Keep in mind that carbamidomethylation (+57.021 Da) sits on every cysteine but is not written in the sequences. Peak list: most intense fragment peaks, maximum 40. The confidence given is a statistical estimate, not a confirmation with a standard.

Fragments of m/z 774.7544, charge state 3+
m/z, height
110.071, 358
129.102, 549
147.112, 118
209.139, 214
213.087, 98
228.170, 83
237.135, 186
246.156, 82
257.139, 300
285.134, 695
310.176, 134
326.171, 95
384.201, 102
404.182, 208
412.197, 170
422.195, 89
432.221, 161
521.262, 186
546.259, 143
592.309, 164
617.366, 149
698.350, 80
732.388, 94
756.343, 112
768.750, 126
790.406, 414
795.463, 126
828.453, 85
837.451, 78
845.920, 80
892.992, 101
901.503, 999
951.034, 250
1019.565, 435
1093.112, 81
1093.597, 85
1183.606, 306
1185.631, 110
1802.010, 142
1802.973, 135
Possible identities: {"HFHVPDQGINIYRKPPIYK": "secure, 99%"}
Mods: none; Chemical formula: C110H164N30O26; Calculated monoisotopic mass: 2321.2433 Da; Explained intensity: 69%; Cleavages seen: 8 of 18; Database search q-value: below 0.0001; Precursor neutral mass: 2321.241 Da
Annotated peaks:
901.503	y15(2+)
285.134	b2
129.102	y1-H2O
1019.565	y17(2+)
110.071	imm. H
257.139	a2
951.034	y16(2+)
209.139	internal-HV-CO
404.182	b3-H2O
237.135	internal-HV
521.262	b4
617.366	y5
1802.010	y15
310.176	y2
768.750	parent-H2O(3+)
795.463	y13(2+)
147.112	y1
384.201	internal-FHV
892.992	y15-NH3(2+)
213.087	internal-PD
422.195	b3
1093.112	y18(2+)

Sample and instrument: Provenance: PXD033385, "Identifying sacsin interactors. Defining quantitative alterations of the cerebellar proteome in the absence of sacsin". Species in the dataset: Homo sapiens and Mus musculus. Recorded for this sample: strain: C57BL/6; material: cerebellum; genotype: wild type; extract: whole tissue lysate (8 M urea); method: Orbitrap Exploris 480. Protease used: trypsin. The spectra were recorded with HCD fragmentation.